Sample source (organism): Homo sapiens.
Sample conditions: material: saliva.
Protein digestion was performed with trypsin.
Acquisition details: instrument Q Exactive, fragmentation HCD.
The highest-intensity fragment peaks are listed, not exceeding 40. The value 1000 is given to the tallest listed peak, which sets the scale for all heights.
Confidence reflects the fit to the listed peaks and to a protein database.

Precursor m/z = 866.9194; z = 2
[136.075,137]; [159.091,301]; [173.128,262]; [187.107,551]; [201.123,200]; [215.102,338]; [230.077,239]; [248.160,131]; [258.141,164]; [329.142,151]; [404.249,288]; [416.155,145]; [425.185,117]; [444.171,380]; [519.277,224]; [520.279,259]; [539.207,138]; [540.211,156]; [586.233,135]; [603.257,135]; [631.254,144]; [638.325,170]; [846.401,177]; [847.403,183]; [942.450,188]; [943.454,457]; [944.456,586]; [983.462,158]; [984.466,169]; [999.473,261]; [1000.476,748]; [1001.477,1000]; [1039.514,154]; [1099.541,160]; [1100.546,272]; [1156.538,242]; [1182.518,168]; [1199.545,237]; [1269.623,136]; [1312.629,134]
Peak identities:
638.325 → y_5+
1039.514 → y_8+ +TEK[Carbamyl]
1199.545 → y_9+ +C[Carbamidomethyl]
1312.629 → y_10+ +L
201.123 → b_2+ +SI
258.141 → b_3+ +G
1182.518 → y_9-NH3+
173.128 → a_2+
136.075 → imm. Y
Best match: SIGYLC[Carbamidomethyl]TEK[Carbamyl]SNVYR (toss-up)
Neutral mass: 1731.824 Da